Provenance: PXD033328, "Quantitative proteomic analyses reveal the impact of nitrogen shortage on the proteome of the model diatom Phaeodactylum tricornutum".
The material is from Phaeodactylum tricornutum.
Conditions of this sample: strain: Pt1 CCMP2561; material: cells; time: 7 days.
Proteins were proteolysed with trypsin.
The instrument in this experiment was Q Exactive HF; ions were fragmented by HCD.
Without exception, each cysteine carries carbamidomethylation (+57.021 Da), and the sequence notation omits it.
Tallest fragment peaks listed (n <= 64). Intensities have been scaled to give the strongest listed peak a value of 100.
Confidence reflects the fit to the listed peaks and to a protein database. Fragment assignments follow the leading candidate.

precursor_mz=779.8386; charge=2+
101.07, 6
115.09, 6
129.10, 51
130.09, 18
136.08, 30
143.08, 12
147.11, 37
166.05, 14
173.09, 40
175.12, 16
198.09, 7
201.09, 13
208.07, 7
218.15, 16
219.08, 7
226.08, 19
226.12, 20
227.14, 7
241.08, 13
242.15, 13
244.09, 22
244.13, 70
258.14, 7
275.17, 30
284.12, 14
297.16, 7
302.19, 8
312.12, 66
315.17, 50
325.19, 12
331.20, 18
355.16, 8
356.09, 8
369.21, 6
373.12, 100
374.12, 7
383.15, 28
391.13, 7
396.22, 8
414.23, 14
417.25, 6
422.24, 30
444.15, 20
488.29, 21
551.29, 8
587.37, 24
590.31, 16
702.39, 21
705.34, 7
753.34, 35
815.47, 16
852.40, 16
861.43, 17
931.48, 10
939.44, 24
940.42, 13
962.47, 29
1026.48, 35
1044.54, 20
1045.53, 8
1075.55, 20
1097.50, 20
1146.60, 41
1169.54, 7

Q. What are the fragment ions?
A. 129.10 [y1-H2O], 130.09 [y1-NH3], 147.11 [y1], 218.15 [y2], 226.08 [b2-H2O], 244.09 [b2], 258.14 [y3-NH3], 275.17 [y3], 373.12 [b3-H2O], 391.13 [b3], 422.24 [y4], 444.15 [b4-H2O], 551.29 [y5], 753.34 [y7], 852.40 [y8], 939.44 [y9], 1026.48 [y10], 1097.50 [y11]

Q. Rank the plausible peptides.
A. ENM[Oxidation]AASSVSDEFGAK (99%)
Probable co-eluting peptide: TAAAVALTGVDKADEK [z=2] - 173.09 [b2], 244.13 [b3], 315.17 [b4], 414.23 [b5], 590.31 [y5], 705.34 [y6], 861.43 [y8], 962.47 [y9], 1075.55 [y10], 1146.60 [y11]